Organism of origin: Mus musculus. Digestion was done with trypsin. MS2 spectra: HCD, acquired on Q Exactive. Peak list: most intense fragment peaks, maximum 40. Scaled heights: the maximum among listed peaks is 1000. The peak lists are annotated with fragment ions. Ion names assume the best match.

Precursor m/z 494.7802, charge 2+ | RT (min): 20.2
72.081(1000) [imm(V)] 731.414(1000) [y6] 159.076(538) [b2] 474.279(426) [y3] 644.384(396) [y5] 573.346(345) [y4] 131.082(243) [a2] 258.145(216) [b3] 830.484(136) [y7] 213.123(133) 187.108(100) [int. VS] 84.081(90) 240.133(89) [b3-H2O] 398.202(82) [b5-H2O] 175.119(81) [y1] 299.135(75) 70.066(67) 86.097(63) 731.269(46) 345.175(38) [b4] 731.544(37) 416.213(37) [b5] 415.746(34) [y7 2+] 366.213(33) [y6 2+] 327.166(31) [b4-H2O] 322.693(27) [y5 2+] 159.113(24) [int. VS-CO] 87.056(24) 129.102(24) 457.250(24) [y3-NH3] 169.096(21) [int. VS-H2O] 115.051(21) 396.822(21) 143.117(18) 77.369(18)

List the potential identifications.
SAVSAVGK(gg)R
Conf.: 99%

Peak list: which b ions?
b2, b3, b4 and b5.

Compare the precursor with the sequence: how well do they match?
The deviation from the calculated m/z of 494.7803 is -0.3 ppm.

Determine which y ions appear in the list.
y1, y3, y4, y5, y6 and y7.

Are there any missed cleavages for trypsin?
Missed sites: 0.